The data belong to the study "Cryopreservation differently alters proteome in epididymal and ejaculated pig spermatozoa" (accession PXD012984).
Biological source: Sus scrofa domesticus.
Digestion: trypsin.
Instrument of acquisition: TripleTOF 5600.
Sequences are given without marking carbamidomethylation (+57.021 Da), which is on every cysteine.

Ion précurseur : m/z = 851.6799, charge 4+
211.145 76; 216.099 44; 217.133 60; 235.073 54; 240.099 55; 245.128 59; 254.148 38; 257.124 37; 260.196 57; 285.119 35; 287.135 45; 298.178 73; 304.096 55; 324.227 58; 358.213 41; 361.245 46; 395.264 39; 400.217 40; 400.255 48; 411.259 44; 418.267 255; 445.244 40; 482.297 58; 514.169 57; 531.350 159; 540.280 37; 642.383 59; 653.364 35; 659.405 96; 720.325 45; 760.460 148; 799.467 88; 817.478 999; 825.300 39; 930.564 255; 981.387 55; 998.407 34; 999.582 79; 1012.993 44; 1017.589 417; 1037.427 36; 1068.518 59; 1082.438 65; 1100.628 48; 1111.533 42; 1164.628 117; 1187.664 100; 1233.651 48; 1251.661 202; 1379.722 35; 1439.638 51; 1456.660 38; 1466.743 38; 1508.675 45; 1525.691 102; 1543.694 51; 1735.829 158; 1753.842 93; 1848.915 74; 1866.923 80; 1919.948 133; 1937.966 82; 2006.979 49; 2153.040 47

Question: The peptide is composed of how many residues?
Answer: 31 amino acid residues.

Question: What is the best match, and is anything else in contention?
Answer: QQCDNSHKTPFISPLLASQSM(ox)SIGTQIGTLK, probability 0.99

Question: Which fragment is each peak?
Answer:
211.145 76 PL internal; 216.099 44 SQ internal; 217.133 60 PF-CO internal; 235.073 54 SM(ox) internal; 240.099 55 b2-NH3; 245.128 59 PF internal; 254.148 38 none; 257.124 37 b2; 260.196 57 y2; 285.119 35 none; 287.135 45 ASQ internal; 298.178 73 ISP internal; 304.096 55 none; 324.227 58 PLL internal; 358.213 41 PFI internal; 361.245 46 y3; 395.264 39 PLLA internal; 400.217 40 LASQ internal; 400.255 48 y4-H2O; 411.259 44 ISPL internal; 418.267 255 y4; 445.244 40 PFIS internal; 482.297 58 PLLAS internal; 514.169 57 b4-H2O; 531.350 159 y5; 540.280 37 none; 642.383 59 y6-NH3; 653.364 35 none; 659.405 96 y6; 720.325 45 b12-NH3++; 760.460 148 y7; 799.467 88 y8-H2O; 817.478 999 y8; 825.300 39 none; 930.564 255 y9; 981.387 55 b8-NH3; 998.407 34 b8; 999.582 79 y10-H2O; 1012.993 44 b18++; 1017.589 417 y10; 1037.427 36 none; 1068.518 59 b19-NH3++; 1082.438 65 b9-NH3; 1100.628 48 y11-CH4SO; 1111.533 42 b20-H2O++; 1164.628 117 y11; 1187.664 100 y12-CH4SO; 1233.651 48 y12-H2O; 1251.661 202 y12; 1379.722 35 y13; 1439.638 51 b12-NH3; 1456.660 38 b12; 1466.743 38 y14; 1508.675 45 none; 1525.691 102 b13-H2O; 1543.694 51 b13; 1735.829 158 b15-H2O; 1753.842 93 b15; 1848.915 74 b16-H2O; 1866.923 80 b16; 1919.948 133 b17-H2O; 1937.966 82 b17; 2006.979 49 b18-H2O; 2153.040 47 b19

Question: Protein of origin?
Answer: Acrosin-binding protein (ACRBP, Q29016), residues 390 to 420; number of other genes with the same peptide: 1.

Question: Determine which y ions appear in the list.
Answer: y2, y3, y4, y5, y6, y7, y8, y9, y10, y11, y12, y13 and y14.

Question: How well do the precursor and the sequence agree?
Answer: Expected m/z 851.6801; deviation -0.2 ppm.

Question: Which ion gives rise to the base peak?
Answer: Peak m/z 817.478 -> y8: the last 8 residues (GTQIGTLK), charge 1+.